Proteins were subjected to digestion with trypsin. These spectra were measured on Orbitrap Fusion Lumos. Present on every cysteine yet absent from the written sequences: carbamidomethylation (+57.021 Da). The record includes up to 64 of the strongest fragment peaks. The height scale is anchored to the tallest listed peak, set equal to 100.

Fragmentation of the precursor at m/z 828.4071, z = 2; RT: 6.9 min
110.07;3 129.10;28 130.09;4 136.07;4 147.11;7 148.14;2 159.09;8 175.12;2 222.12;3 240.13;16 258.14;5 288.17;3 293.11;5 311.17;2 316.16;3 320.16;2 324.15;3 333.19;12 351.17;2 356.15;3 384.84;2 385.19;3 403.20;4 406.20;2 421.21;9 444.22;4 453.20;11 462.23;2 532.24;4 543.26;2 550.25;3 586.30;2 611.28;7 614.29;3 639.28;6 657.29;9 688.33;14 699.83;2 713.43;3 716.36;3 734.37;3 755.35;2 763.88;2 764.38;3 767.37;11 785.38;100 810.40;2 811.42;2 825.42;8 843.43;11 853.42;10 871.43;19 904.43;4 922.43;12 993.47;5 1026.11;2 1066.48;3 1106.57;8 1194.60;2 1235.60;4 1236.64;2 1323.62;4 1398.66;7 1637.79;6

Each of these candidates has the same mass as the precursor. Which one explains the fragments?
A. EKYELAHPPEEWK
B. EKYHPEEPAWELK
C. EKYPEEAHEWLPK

Choice A, EKYELAHPPEEWK. Matched b and y ions per candidate: 19 for A, 8 for B and 8 for C.

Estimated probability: 99%
Labelled peaks: 110.07 immonium H, 129.10 y1-H2O, 130.09 y1-NH3, 136.07 immonium Y, 147.11 y1, 159.09 immonium W, 240.13 b2-H2O, 258.14 b2, 293.11 internal YE, 316.16 y2-NH3, 324.15 internal PPE, 333.19 y2, 356.15 internal PEE, 403.20 b3-H2O, 406.20 internal YEL, 421.21 b3, 444.22 y3-H2O, 453.20 internal PPEE, 462.23 y3, 532.24 b4-H2O, 550.25 b4, 639.28 internal PPEEW, 688.33 y5, 699.83 y11++, 716.36 b6-H2O, 734.37 b6, 755.35 b12++, 763.88 y12++, 764.38 y12++ iso1, 767.37 y6-H2O, 785.38 y6, 853.42 b7-H2O, 871.43 b7, 904.43 y7-H2O, 922.43 y7, 993.47 y8, 1106.57 y9, 1235.60 y10, 1323.62 b11, 1398.66 y11